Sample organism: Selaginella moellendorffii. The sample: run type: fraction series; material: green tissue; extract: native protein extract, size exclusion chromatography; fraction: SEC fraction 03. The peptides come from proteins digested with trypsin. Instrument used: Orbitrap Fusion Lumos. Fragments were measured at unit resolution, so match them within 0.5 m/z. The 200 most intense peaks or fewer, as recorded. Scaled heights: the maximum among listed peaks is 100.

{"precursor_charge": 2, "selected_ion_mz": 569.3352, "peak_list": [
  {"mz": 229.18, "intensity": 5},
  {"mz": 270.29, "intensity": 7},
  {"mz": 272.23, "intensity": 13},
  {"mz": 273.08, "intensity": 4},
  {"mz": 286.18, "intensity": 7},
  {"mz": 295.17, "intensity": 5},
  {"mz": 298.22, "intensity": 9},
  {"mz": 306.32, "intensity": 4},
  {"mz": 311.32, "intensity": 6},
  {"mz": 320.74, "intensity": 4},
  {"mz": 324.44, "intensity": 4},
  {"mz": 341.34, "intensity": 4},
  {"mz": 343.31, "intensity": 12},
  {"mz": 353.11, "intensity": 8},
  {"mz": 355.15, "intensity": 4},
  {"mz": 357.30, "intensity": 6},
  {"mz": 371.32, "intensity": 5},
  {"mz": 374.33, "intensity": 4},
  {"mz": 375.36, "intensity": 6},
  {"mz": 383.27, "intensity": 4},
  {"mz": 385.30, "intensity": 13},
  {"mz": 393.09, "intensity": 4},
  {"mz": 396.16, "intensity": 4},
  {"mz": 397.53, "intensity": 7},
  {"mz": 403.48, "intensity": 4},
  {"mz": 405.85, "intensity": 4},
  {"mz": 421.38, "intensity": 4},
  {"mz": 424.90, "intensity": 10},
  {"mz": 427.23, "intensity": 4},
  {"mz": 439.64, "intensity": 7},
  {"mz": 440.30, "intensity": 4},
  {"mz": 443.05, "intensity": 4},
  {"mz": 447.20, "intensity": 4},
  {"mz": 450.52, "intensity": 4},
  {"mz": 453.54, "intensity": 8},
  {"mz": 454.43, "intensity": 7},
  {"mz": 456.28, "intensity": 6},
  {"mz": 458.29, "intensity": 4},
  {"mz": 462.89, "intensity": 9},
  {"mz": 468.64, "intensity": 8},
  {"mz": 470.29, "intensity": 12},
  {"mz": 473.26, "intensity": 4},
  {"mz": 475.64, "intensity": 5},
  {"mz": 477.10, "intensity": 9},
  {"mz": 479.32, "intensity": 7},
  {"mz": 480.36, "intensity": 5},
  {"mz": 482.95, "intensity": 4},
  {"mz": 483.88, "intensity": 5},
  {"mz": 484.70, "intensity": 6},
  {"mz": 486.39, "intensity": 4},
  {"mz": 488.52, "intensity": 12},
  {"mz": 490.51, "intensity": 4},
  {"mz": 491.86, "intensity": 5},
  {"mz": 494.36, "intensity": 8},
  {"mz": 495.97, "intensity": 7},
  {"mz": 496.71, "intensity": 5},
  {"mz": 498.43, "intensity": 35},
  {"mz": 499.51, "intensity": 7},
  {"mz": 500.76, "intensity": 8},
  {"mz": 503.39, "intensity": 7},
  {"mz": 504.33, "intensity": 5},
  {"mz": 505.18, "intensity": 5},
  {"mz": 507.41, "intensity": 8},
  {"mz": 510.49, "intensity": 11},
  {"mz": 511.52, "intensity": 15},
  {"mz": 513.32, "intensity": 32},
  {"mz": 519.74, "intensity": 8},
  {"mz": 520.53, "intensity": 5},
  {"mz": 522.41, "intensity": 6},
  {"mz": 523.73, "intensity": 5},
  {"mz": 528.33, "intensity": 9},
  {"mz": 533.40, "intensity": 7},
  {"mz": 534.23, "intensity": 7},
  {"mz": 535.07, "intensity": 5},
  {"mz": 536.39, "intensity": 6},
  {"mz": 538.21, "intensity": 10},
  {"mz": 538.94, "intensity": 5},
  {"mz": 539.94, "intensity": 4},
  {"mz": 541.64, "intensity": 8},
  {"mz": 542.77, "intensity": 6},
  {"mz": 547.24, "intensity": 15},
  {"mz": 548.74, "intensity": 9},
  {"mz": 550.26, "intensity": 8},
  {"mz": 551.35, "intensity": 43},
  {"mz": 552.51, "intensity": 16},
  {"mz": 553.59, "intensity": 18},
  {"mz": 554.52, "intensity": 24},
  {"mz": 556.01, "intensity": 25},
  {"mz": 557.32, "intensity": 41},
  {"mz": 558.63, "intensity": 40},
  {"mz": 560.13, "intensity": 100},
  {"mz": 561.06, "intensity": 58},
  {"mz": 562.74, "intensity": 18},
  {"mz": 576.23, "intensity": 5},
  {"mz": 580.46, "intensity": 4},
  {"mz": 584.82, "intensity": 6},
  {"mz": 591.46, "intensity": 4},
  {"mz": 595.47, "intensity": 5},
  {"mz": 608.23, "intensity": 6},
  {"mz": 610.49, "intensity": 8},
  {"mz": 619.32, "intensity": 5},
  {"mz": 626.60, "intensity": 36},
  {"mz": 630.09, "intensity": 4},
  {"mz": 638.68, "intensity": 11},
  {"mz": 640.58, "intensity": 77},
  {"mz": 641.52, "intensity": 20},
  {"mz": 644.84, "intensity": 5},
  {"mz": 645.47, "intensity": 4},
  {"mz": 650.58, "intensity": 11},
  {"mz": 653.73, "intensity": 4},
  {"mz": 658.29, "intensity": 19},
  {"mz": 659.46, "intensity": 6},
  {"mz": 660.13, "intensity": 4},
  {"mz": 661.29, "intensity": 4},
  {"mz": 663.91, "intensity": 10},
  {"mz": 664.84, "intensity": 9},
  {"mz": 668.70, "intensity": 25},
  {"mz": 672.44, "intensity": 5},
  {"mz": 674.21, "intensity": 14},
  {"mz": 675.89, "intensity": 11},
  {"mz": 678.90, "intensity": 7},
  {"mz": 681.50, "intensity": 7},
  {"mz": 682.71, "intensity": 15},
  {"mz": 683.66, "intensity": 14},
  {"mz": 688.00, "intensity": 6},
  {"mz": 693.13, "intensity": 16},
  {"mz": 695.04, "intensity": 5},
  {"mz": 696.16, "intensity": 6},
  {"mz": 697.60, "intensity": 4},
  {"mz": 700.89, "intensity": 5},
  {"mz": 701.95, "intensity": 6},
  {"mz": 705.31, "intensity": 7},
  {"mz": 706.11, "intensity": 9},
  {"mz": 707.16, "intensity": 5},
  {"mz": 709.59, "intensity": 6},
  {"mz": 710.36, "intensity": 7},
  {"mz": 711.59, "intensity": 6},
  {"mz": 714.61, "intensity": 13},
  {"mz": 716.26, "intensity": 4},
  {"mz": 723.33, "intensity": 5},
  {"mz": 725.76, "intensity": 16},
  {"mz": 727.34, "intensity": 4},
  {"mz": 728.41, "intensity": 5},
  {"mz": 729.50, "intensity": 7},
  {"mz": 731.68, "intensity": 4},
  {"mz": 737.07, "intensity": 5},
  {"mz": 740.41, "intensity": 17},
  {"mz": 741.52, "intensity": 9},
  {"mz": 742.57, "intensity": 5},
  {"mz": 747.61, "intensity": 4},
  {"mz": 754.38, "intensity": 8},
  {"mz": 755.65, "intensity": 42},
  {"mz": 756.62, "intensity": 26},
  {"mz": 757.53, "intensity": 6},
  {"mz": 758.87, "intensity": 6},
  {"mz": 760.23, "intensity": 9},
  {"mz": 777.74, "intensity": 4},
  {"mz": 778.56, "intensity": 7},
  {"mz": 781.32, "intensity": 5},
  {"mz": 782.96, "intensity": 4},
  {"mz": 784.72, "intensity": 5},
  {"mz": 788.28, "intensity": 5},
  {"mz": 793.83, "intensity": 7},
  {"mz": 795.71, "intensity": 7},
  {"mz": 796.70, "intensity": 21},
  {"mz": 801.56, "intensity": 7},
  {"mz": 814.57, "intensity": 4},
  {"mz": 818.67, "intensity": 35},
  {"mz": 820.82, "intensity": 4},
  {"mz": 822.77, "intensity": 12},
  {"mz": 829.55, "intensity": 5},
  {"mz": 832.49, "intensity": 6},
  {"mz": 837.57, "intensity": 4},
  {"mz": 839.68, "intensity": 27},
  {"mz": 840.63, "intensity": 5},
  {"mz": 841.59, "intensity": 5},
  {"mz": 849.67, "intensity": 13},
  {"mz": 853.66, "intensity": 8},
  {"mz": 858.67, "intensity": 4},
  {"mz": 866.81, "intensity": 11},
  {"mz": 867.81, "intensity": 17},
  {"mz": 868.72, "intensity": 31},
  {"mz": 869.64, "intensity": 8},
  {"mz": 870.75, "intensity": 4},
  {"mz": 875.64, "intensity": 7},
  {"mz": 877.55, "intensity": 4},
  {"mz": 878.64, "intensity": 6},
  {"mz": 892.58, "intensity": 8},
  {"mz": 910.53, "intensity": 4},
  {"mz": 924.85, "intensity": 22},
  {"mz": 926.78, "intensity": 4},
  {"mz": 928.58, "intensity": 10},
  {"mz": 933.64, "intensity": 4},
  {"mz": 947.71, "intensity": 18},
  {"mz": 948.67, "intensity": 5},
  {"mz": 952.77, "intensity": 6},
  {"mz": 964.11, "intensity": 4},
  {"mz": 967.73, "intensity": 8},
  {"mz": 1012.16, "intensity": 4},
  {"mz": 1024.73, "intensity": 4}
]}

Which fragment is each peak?
272.23: y2
343.31: y3
498.43: b5
499.51: b5 13C
560.13: prec-H2O++
595.47: b6
640.58: y6
641.52: y6 13C
682.71: b7
755.65: y7
756.62: y7 13C
795.71: b8
866.81: b9
868.72: y8
869.64: y8 13C
967.73: y9

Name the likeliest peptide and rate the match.
IGVLDPSLAPR
Confidence: almost certain, 99%

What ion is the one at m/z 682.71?
Ion b7 is the peak at m/z 682.71: the first 7 residues (IGVLDPS), charge 1+.

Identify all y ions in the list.
y2, y3, y6, y7, y8 and y9.

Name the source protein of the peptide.
Uncharacterized protein (SELMODRAFT_138612, D8TFT0), residues 118 to 128 (other genes whose proteins hold it: 1).

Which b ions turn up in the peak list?
b5, b6, b7, b8 and b9.